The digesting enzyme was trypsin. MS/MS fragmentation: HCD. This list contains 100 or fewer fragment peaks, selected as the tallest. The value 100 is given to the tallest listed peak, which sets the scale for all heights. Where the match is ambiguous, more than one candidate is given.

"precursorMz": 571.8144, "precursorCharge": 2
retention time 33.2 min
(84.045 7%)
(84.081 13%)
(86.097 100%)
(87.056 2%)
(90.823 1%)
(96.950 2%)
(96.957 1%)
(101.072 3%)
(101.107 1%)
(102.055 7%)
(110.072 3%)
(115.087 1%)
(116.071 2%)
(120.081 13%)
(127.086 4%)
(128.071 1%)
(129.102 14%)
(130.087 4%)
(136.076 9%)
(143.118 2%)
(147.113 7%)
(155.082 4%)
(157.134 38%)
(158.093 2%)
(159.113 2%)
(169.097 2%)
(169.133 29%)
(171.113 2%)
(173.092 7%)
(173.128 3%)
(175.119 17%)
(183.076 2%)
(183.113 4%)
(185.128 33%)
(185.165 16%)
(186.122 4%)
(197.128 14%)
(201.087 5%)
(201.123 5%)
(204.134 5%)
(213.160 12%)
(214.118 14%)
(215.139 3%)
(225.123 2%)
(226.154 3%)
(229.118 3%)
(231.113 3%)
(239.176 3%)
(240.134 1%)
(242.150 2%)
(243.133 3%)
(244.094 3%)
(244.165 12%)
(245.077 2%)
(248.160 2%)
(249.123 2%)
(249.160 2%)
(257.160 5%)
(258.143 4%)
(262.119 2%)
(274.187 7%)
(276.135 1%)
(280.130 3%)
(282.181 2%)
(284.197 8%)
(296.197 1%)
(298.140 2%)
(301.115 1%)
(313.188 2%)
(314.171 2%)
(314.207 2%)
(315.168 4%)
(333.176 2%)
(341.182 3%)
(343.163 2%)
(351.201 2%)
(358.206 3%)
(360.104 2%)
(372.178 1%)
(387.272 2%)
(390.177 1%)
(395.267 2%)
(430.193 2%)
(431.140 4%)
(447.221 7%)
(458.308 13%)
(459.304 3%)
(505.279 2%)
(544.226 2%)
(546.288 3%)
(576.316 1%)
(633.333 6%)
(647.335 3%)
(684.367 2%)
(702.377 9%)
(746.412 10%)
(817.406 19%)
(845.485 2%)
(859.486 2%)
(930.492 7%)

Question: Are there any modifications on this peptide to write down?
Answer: No reportable modification.

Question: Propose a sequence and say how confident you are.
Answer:
* EAPVIGAFNPK - firm

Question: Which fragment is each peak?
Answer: 84.045 is Imm-E-H2O | 84.081 is Imm-K-NH3 | 86.097 is Imm-L/I | 87.056 is Imm-N | 101.107 is Imm-K | 102.055 is a1 | 120.081 is Imm-F | 129.102 is y1-H2O | 130.087 is y1-NH3 | 147.113 is y1 | 173.092 is a2 | 183.076 is b2-H2O | 201.087 is b2 | 226.154 is y2-H2O | 242.150 is internal-IGA | 244.165 is y2 | 276.135 is internal-GAF | 280.130 is b3-H2O | 298.140 is b3 | 341.182 is y3-NH3 | 358.206 is y3 | 390.177 is internal-GAFN | 505.279 is y4 | 576.316 is y5 | 633.333 is y6 | 746.412 is y7 | 845.485 is y8
Likely also present: AIVIVTVNEGK (2+), giving 185.128 is b2 | 204.134 is y2 | 284.197 is b3 | 333.176 is y3 | 447.221 is y4 | 546.288 is y5 | 647.335 is y6 | 859.486 is y8